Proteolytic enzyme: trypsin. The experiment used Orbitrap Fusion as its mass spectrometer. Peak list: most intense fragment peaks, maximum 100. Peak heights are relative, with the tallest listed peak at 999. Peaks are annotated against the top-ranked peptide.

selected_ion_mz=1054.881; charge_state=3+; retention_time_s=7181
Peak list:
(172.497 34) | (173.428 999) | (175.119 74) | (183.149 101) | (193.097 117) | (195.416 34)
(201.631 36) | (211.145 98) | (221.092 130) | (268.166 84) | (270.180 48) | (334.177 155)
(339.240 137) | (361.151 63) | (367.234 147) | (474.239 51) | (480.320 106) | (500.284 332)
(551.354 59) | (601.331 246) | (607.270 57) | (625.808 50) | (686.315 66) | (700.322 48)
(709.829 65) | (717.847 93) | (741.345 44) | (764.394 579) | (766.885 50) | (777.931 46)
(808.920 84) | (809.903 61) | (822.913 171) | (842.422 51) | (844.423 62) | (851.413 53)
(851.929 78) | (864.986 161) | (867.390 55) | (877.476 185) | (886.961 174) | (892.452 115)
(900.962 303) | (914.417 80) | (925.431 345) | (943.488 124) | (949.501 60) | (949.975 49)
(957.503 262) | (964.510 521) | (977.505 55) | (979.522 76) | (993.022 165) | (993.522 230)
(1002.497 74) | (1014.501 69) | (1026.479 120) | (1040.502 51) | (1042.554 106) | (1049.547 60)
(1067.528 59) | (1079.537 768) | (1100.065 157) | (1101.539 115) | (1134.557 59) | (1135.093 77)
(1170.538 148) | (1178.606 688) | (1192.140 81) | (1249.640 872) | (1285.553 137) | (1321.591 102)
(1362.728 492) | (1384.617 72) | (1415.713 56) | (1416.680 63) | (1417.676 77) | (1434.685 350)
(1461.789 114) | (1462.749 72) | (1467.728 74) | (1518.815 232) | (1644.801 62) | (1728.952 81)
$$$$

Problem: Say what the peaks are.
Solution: 175.119 y1; 500.284 y4; 601.331 y5; 764.394 y6; 877.476 y7; 964.510 y8; 1079.537 y9; 1178.606 y10; 1249.640 y11; 1362.728 y12; 1461.789 y13; 1518.815 y14; 1728.952 y16; 864.986 y16++; 221.092 b2; 334.177 b3; 607.270 b6; 977.505 b9; 1321.591 b12; 1434.685 b13; 717.847 b13++; 822.913 b15++; 900.962 b17++; 957.503 b18++; 993.022 b19++; 1042.554 b20++; 1100.065 b21++; 474.239 b5-H2O; 1416.680 b13-H2O; 842.422 b16-H2O++; 892.452 b17-NH3++; 193.097 a2; 183.149 int(LP-CO); 211.145 int(LP); 268.166 int(PIG); 270.180 int(IGV); 367.234 int(PIGV); 480.320 int(PIGVI); 551.354 int(PIGVIA); 993.522 b19++ M+1; 1417.676 b13-H2O M+1

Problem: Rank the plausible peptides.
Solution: GYISADKNKNDDLPIGVIAVDSIYTPVER (near certain)